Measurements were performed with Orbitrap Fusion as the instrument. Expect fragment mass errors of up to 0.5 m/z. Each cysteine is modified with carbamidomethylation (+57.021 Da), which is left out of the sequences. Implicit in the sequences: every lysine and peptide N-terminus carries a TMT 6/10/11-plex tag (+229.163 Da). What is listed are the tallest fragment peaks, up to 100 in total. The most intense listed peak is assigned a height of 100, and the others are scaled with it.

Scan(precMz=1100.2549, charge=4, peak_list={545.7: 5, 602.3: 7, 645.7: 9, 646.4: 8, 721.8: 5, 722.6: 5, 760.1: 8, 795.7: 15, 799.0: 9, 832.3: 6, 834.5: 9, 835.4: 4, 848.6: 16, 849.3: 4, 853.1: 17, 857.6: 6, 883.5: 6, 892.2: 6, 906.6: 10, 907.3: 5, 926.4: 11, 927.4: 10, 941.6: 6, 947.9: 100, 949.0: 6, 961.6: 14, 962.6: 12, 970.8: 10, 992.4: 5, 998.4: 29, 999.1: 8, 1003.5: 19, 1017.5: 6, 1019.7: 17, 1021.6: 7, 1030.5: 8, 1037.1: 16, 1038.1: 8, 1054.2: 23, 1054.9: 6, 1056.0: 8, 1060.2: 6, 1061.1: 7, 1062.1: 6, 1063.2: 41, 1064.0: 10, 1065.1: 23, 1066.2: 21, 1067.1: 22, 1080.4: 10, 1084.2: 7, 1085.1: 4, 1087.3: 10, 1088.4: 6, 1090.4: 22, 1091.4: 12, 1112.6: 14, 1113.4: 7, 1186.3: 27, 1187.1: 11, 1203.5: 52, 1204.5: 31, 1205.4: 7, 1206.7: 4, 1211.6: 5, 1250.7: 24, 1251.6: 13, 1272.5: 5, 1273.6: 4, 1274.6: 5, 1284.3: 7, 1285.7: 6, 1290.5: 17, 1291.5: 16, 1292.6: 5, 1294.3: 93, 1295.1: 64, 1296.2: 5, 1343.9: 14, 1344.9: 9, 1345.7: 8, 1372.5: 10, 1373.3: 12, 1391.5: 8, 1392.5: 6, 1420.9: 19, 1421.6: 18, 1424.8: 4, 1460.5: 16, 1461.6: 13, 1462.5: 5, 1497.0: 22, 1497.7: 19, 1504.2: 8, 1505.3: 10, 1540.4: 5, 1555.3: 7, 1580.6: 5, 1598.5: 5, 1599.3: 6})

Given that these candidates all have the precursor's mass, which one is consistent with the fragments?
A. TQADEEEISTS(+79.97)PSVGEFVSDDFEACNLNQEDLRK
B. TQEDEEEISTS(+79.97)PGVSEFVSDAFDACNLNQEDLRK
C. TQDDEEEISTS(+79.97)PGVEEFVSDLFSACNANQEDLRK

B

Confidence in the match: 85%
Close rivals: TQEDEEEISTSPGVS(+79.97)EFVSDAFDACNLNQEDLRK [5%]
Peak labels for the leading candidate: 1017.5 y6, 853.1 y12 2+, 926.4 y13 2+, 1019.7 y15 2+, 1063.2 y16 2+, 1112.6 y17 2+, 1186.3 y18 2+, 1250.7 y19 2+, 1294.3 y20 2+, 1343.9 y21 2+, 1372.5 y22 2+, 1420.9 y23 2+, 947.9 y23 3+, 1504.2 y24 2+, 832.3 b5, 961.6 b6, 1090.4 b7, 1203.5 b8, 1290.5 b9, 1272.5 b9-H2O, 1460.5 b11-H3PO4, 1391.5 b10 or b24-H3PO4 2+, 1091.4 b7 13C, 1204.5 b8 13C, 1273.6 b9-H2O 13C, 1291.5 b9 13C, 1461.6 b11-H3PO4 13C